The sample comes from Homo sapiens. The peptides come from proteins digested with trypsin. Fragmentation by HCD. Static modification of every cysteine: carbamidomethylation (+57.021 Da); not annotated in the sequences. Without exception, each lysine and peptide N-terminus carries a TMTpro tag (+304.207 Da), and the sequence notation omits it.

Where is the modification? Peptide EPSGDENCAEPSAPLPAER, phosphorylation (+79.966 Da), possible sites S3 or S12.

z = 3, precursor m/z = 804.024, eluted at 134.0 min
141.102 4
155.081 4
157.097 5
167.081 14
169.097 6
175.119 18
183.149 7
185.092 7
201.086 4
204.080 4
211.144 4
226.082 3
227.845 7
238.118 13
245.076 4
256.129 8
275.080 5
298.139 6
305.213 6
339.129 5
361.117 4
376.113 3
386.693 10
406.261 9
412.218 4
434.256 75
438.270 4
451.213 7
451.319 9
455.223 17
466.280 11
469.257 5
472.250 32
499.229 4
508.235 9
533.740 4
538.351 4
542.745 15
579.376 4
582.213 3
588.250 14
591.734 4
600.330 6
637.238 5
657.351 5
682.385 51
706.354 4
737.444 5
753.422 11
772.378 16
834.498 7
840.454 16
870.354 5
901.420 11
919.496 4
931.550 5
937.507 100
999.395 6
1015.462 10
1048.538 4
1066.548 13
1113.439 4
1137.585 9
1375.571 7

Site assignment: S3 (EPS[+79.9663]GDENCAEPSAPLPAER). Localization to S3 is in line with y8 at 840.454, y9 at 937.507 and y10 at 1066.548; localization to S12 is not.

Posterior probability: 99%
Marked peaks: 175.119 y1 | 472.250 y4 | 682.385 y6 | 753.422 y7 | 840.454 y8 | 937.507 y9 | 469.257 y9^2 | 1066.548 y10 | 1137.585 y11 | 434.256 b1 | 870.354 b5 | 999.395 b6 | 1113.439 b7 | 455.223 y4-17 | 412.218 y8-17^2 | 919.496 y9-18 | 1048.538 y10-18 | 600.330 b3-98 | 657.351 b4-98 | 772.378 b5-98 | 901.420 b6-98 | 1015.462 b7-98 | 1375.571 b10-98 | 406.261 a1 | 141.102 AP-28 internal | 157.097 PS-28 internal | 167.081 PS-18 internal | 169.097 AP internal | 183.149 PL-28 internal | 185.092 PS internal | 201.086 AE internal | 211.144 PL internal | 238.118 PSA-18 internal | 245.076 DE internal | 256.129 PSA internal | 275.080 NC internal | 298.139 AEP internal | 361.117 CAE internal | 305.213 cleaved tag